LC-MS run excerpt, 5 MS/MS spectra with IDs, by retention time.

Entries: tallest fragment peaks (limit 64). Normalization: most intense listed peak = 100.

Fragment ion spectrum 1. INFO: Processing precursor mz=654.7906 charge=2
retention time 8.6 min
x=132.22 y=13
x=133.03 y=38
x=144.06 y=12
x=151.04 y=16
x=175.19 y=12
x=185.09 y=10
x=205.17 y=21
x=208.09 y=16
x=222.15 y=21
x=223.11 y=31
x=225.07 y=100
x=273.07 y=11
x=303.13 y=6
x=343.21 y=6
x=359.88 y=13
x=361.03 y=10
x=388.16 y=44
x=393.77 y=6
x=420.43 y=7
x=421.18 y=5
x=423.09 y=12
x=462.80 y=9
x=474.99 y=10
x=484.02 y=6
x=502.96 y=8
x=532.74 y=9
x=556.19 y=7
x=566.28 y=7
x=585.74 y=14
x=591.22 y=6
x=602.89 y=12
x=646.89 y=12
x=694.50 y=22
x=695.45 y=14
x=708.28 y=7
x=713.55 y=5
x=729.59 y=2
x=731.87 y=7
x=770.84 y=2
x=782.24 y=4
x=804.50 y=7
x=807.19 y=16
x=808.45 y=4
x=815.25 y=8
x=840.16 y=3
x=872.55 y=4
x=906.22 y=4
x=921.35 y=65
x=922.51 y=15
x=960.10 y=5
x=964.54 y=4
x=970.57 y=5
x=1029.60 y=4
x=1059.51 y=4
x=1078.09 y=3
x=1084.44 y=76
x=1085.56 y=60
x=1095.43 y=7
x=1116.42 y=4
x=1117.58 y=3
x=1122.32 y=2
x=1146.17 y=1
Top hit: SHYNINCNSTR (prob. 90%)
Fragment assignments:
x=132.22 y=13 "n/a"
x=133.03 y=38 "n/a"
x=144.06 y=12 "n/a"
x=151.04 y=16 "n/a"
x=175.19 y=12 "y1"
x=185.09 y=10 "n/a"
x=205.17 y=21 "n/a"
x=208.09 y=16 "b2-17"
x=222.15 y=21 "n/a"
x=223.11 y=31 "n/a"
x=225.07 y=100 "b2"
x=273.07 y=11 "n/a"
x=303.13 y=6 "n/a"
x=343.21 y=6 "n/a"
x=359.88 y=13 "n/a"
x=361.03 y=10 "n/a"
x=388.16 y=44 "b3"
x=393.77 y=6 "n/a"
x=420.43 y=7 "n/a"
x=421.18 y=5 "n/a"
x=423.09 y=12 "n/a"
x=462.80 y=9 "n/a"
x=474.99 y=10 "n/a"
x=484.02 y=6 "n/a"
x=502.96 y=8 "n/a"
x=532.74 y=9 "n/a"
x=556.19 y=7 "n/a"
x=566.28 y=7 "n/a"
x=585.74 y=14 "n/a"
x=591.22 y=6 "n/a"
x=602.89 y=12 "n/a"
x=646.89 y=12 "n/a"
x=694.50 y=22 "n/a"
x=695.45 y=14 "n/a"
x=708.28 y=7 "n/a"
x=713.55 y=5 "n/a"
x=729.59 y=2 "n/a"
x=731.87 y=7 "n/a"
x=770.84 y=2 "n/a"
x=782.24 y=4 "n/a"
x=804.50 y=7 "n/a"
x=807.19 y=16 "n/a"
x=808.45 y=4 "n/a"
x=815.25 y=8 "b7-17"
x=840.16 y=3 "n/a"
x=872.55 y=4 "n/a"
x=906.22 y=4 "n/a"
x=921.35 y=65 "y8"
x=922.51 y=15 "y8 iso1"
x=960.10 y=5 "n/a"
x=964.54 y=4 "n/a"
x=970.57 y=5 "n/a"
x=1029.60 y=4 "n/a"
x=1059.51 y=4 "n/a"
x=1078.09 y=3 "n/a"
x=1084.44 y=76 "y9"
x=1085.56 y=60 "y9 iso1"
x=1095.43 y=7 "n/a"
x=1116.42 y=4 "b10-18"
x=1117.58 y=3 "b10-18 iso1"
x=1122.32 y=2 "n/a"
x=1146.17 y=1 "n/a"

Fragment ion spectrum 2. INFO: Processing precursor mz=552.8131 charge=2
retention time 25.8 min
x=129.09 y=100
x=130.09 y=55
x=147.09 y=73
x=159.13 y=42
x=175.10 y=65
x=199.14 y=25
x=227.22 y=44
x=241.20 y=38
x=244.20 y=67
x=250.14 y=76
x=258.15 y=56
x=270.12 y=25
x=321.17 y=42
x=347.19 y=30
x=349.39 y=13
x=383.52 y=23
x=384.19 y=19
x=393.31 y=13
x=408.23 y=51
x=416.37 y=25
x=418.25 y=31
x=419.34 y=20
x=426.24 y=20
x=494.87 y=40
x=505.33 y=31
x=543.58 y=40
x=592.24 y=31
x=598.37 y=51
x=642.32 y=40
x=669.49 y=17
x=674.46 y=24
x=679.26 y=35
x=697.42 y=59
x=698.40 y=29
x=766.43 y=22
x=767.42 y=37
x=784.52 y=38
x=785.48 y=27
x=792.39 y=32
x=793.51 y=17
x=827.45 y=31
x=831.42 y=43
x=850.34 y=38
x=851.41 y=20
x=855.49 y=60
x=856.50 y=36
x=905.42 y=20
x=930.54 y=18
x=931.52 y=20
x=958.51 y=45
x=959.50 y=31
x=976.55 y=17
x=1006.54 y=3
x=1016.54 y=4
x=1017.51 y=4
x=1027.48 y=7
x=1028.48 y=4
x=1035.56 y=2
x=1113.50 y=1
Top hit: SRLAAVVSACK (prob. 90%)
Fragment assignments:
x=129.09 y=100 "y1-18"
x=130.09 y=55 "n/a"
x=147.09 y=73 "y1"
x=159.13 y=42 "n/a"
x=175.10 y=65 "n/a"
x=199.14 y=25 "n/a"
x=227.22 y=44 "n/a"
x=241.20 y=38 "n/a"
x=244.20 y=67 "b2"
x=250.14 y=76 "y2"
x=258.15 y=56 "n/a"
x=270.12 y=25 "n/a"
x=321.17 y=42 "y3"
x=347.19 y=30 "n/a"
x=349.39 y=13 "b7(2+)"
x=383.52 y=23 "n/a"
x=384.19 y=19 "n/a"
x=393.31 y=13 "n/a"
x=408.23 y=51 "y4"
x=416.37 y=25 "n/a"
x=418.25 y=31 "n/a"
x=419.34 y=20 "n/a"
x=426.24 y=20 "n/a"
x=494.87 y=40 "n/a"
x=505.33 y=31 "n/a"
x=543.58 y=40 "prec-18(2+)"
x=592.24 y=31 "n/a"
x=598.37 y=51 "b6"
x=642.32 y=40 "n/a"
x=669.49 y=17 "a7"
x=674.46 y=24 "n/a"
x=679.26 y=35 "n/a"
x=697.42 y=59 "b7"
x=698.40 y=29 "b7 iso1"
x=766.43 y=22 "b8-18"
x=767.42 y=37 "n/a"
x=784.52 y=38 "b8"
x=785.48 y=27 "n/a"
x=792.39 y=32 "n/a"
x=793.51 y=17 "n/a"
x=827.45 y=31 "n/a"
x=831.42 y=43 "n/a"
x=850.34 y=38 "n/a"
x=851.41 y=20 "n/a"
x=855.49 y=60 "b9"
x=856.50 y=36 "b9 iso1"
x=905.42 y=20 "n/a"
x=930.54 y=18 "a10"
x=931.52 y=20 "n/a"
x=958.51 y=45 "b10"
x=959.50 y=31 "b10 iso1"
x=976.55 y=17 "n/a"
x=1006.54 y=3 "n/a"
x=1016.54 y=4 "n/a"
x=1017.51 y=4 "n/a"
x=1027.48 y=7 "n/a"
x=1028.48 y=4 "n/a"
x=1035.56 y=2 "n/a"
x=1113.50 y=1 "n/a"

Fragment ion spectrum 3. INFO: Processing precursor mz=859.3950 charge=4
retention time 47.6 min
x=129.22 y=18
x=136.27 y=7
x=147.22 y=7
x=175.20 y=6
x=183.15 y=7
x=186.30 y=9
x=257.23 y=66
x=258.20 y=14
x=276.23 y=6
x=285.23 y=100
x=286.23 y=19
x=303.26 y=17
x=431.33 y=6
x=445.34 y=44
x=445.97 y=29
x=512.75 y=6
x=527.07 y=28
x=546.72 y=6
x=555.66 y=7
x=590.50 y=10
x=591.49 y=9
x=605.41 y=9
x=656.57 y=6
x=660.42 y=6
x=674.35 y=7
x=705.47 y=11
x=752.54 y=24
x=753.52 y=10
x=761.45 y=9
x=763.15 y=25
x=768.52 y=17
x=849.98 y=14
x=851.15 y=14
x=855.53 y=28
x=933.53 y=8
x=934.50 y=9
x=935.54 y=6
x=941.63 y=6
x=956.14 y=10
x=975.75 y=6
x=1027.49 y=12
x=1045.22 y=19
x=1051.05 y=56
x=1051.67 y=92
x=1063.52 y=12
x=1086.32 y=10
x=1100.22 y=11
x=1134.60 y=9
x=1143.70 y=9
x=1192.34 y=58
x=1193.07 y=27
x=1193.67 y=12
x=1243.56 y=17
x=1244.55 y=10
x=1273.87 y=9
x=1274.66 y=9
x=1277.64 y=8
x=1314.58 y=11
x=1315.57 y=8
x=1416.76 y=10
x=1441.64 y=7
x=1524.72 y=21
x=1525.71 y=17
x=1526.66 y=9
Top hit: HFPEAGIHYPDSTTGDGKPLATDYNGNCSLEK (prob. 90%)
Fragment assignments:
x=129.22 y=18 "y1-18"
x=136.27 y=7 "Y immonium"
x=147.22 y=7 "y1"
x=175.20 y=6 "n/a"
x=183.15 y=7 "n/a"
x=186.30 y=9 "n/a"
x=257.23 y=66 "a2"
x=258.20 y=14 "n/a"
x=276.23 y=6 "y2"
x=285.23 y=100 "b2"
x=286.23 y=19 "n/a"
x=303.26 y=17 "n/a"
x=431.33 y=6 "n/a"
x=445.34 y=44 "b8(2+)"
x=445.97 y=29 "n/a"
x=512.75 y=6 "n/a"
x=527.07 y=28 "b9(2+)"
x=546.72 y=6 "n/a"
x=555.66 y=7 "n/a"
x=590.50 y=10 "n/a"
x=591.49 y=9 "n/a"
x=605.41 y=9 "n/a"
x=656.57 y=6 "n/a"
x=660.42 y=6 "n/a"
x=674.35 y=7 "n/a"
x=705.47 y=11 "n/a"
x=752.54 y=24 "b7"
x=753.52 y=10 "b7 iso1"
x=761.45 y=9 "n/a"
x=763.15 y=25 "y14(2+) or y22(3+)"
x=768.52 y=17 "n/a"
x=849.98 y=14 "n/a"
x=851.15 y=14 "n/a"
x=855.53 y=28 "y16(2+)"
x=933.53 y=8 "n/a"
x=934.50 y=9 "n/a"
x=935.54 y=6 "n/a"
x=941.63 y=6 "y18(2+)"
x=956.14 y=10 "b18(2+)"
x=975.75 y=6 "y28(3+)"
x=1027.49 y=12 "y9"
x=1045.22 y=19 "n/a"
x=1051.05 y=56 "y30(3+)"
x=1051.67 y=92 "n/a"
x=1063.52 y=12 "n/a"
x=1086.32 y=10 "y21(2+)"
x=1100.22 y=11 "y31(3+)"
x=1134.60 y=9 "y22-18(2+)"
x=1143.70 y=9 "y22(2+)"
x=1192.34 y=58 "y23(2+)"
x=1193.07 y=27 "n/a"
x=1193.67 y=12 "n/a"
x=1243.56 y=17 "y11"
x=1244.55 y=10 "y11 iso1"
x=1273.87 y=9 "y24(2+)"
x=1274.66 y=9 "n/a"
x=1277.64 y=8 "n/a"
x=1314.58 y=11 "y12"
x=1315.57 y=8 "y12 iso1"
x=1416.76 y=10 "n/a"
x=1441.64 y=7 "n/a"
x=1524.72 y=21 "y14"
x=1525.71 y=17 "y14 iso1"
x=1526.66 y=9 "n/a"

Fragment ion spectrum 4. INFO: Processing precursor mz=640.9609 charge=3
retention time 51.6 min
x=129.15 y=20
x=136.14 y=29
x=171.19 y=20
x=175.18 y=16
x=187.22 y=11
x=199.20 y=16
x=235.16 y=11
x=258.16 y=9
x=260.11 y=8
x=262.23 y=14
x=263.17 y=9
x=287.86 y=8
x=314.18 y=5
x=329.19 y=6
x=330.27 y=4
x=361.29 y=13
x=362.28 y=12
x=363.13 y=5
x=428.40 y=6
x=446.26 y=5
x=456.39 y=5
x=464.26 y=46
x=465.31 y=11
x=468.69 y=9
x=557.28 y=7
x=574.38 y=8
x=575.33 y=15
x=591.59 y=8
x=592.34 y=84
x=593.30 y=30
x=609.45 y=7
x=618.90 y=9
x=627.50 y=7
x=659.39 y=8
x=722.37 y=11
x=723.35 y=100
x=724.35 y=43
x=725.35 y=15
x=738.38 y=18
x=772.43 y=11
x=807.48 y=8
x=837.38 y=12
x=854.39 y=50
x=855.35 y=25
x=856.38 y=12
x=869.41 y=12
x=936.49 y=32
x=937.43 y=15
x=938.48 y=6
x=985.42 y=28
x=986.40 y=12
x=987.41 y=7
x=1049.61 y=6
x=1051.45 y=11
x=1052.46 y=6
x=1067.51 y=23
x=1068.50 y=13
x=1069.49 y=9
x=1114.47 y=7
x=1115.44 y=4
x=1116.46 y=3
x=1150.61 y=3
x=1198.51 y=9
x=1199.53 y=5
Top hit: VVKETSYEMMMQCVSR (prob. 90%)
Fragment assignments:
x=129.15 y=20 "n/a"
x=136.14 y=29 "Y immonium"
x=171.19 y=20 "a2"
x=175.18 y=16 "y1"
x=187.22 y=11 "n/a"
x=199.20 y=16 "b2"
x=235.16 y=11 "n/a"
x=258.16 y=9 "n/a"
x=260.11 y=8 "n/a"
x=262.23 y=14 "y2"
x=263.17 y=9 "n/a"
x=287.86 y=8 "n/a"
x=314.18 y=5 "n/a"
x=329.19 y=6 "n/a"
x=330.27 y=4 "n/a"
x=361.29 y=13 "y3"
x=362.28 y=12 "n/a"
x=363.13 y=5 "n/a"
x=428.40 y=6 "n/a"
x=446.26 y=5 "y4-18"
x=456.39 y=5 "b4"
x=464.26 y=46 "y4"
x=465.31 y=11 "y4 iso1"
x=468.69 y=9 "b8(2+)"
x=557.28 y=7 "b5"
x=574.38 y=8 "y5-18"
x=575.33 y=15 "y5-17 or y14(3+)"
x=591.59 y=8 "n/a"
x=592.34 y=84 "y5"
x=593.30 y=30 "y5 iso1"
x=609.45 y=7 "n/a"
x=618.90 y=9 "n/a"
x=627.50 y=7 "b6-17"
x=659.39 y=8 "n/a"
x=722.37 y=11 "n/a"
x=723.35 y=100 "y6"
x=724.35 y=43 "y6 iso1"
x=725.35 y=15 "n/a"
x=738.38 y=18 "n/a"
x=772.43 y=11 "n/a"
x=807.48 y=8 "b7"
x=837.38 y=12 "y7-17"
x=854.39 y=50 "y7"
x=855.35 y=25 "y7 iso1"
x=856.38 y=12 "n/a"
x=869.41 y=12 "n/a"
x=936.49 y=32 "b8"
x=937.43 y=15 "b8 iso1"
x=938.48 y=6 "n/a"
x=985.42 y=28 "y8"
x=986.40 y=12 "y8 iso1"
x=987.41 y=7 "n/a"
x=1049.61 y=6 "b9-18"
x=1051.45 y=11 "n/a"
x=1052.46 y=6 "n/a"
x=1067.51 y=23 "b9"
x=1068.50 y=13 "b9 iso1"
x=1069.49 y=9 "n/a"
x=1114.47 y=7 "y9"
x=1115.44 y=4 "y9 iso1"
x=1116.46 y=3 "n/a"
x=1150.61 y=3 "n/a"
x=1198.51 y=9 "b10"
x=1199.53 y=5 "b10 iso1"

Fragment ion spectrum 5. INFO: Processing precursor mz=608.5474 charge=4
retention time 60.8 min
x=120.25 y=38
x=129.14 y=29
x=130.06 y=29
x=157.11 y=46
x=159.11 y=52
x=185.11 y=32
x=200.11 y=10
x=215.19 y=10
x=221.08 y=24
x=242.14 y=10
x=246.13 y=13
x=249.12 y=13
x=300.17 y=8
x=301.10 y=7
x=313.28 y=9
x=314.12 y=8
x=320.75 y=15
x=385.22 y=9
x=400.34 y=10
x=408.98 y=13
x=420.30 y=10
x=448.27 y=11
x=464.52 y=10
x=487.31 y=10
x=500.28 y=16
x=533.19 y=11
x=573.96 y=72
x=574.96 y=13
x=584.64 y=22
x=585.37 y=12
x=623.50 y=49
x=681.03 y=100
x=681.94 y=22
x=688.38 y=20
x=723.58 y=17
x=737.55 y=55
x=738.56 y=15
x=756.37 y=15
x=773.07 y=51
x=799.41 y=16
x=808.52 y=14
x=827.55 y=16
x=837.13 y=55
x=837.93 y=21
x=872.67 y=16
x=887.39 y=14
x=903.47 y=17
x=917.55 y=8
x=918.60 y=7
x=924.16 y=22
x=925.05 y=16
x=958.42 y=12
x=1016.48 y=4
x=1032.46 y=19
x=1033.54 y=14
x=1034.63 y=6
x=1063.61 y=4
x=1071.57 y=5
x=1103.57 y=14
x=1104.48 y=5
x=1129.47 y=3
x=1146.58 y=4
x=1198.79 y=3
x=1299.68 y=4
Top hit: ALQSGQCAGAALDVFTEEPPRDR (prob. 90%)
Fragment assignments:
x=120.25 y=38 "F immonium"
x=129.14 y=29 "n/a"
x=130.06 y=29 "n/a"
x=157.11 y=46 "a2 or y1-18"
x=159.11 y=52 "n/a"
x=185.11 y=32 "b2"
x=200.11 y=10 "n/a"
x=215.19 y=10 "n/a"
x=221.08 y=24 "n/a"
x=242.14 y=10 "n/a"
x=246.13 y=13 "n/a"
x=249.12 y=13 "n/a"
x=300.17 y=8 "n/a"
x=301.10 y=7 "n/a"
x=313.28 y=9 "b3"
x=314.12 y=8 "n/a"
x=320.75 y=15 "y5(2+)"
x=385.22 y=9 "y6(2+)"
x=400.34 y=10 "b4"
x=408.98 y=13 "n/a"
x=420.30 y=10 "n/a"
x=448.27 y=11 "n/a"
x=464.52 y=10 "n/a"
x=487.31 y=10 "n/a"
x=500.28 y=16 "y8(2+)"
x=533.19 y=11 "n/a"
x=573.96 y=72 "y9(2+)"
x=574.96 y=13 "n/a"
x=584.64 y=22 "n/a"
x=585.37 y=12 "b6"
x=623.50 y=49 "y10(2+)"
x=681.03 y=100 "y11(2+)"
x=681.94 y=22 "n/a"
x=688.38 y=20 "b7"
x=723.58 y=17 "n/a"
x=737.55 y=55 "y12(2+)"
x=738.56 y=15 "n/a"
x=756.37 y=15 "n/a"
x=773.07 y=51 "y13(2+)"
x=799.41 y=16 "b9-17 or y14-18(2+)"
x=808.52 y=14 "y14(2+)"
x=827.55 y=16 "n/a"
x=837.13 y=55 "y15(2+)"
x=837.93 y=21 "n/a"
x=872.67 y=16 "y16(2+)"
x=887.39 y=14 "b10"
x=903.47 y=17 "n/a"
x=917.55 y=8 "n/a"
x=918.60 y=7 "n/a"
x=924.16 y=22 "y17(2+)"
x=925.05 y=16 "n/a"
x=958.42 y=12 "b11"
x=1016.48 y=4 "y19(2+)"
x=1032.46 y=19 "n/a"
x=1033.54 y=14 "n/a"
x=1034.63 y=6 "n/a"
x=1063.61 y=4 "n/a"
x=1071.57 y=5 "n/a"
x=1103.57 y=14 "n/a"
x=1104.48 y=5 "n/a"
x=1129.47 y=3 "n/a"
x=1146.58 y=4 "y9"
x=1198.79 y=3 "n/a"
x=1299.68 y=4 "n/a"

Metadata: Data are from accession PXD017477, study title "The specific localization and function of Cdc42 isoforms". Organism: Homo sapiens. The study asks whether the two splice isoforms of CDC42, the ubiquitous (CDC42u) and the brain isoform (CDC42b), bind different partners. GFP-tagged constitutively active forms of each isoform, and a GFP-only control, were expressed in HEK cells and pulled down with GFP-Trap beads. Co-precipitated proteins were identified by LC-MS/MS with 4 replicates per condition. GFP-Trap pull-down from transfected HEK cell lysates, on-bead trypsin/LysC digestion, C18 StageTip desalting; nanoLC C18 50 cm, 100 min gradient, Orbitrap Fusion with HCD and ion-trap MS/MS; Sequest HT/Proteome Discoverer search results (.msf). Sample conditions: strain: HEK; material: cell lysate; extract: GFP-Trap immunoprecipitation, on-bead trypsin/LysC digest; time: 2 days after transfection. The protease used was trypsin. Instrument used: Orbitrap Fusion. Fragmentation used: HCD. MS2 resolution: low (0.5 m/z tolerance).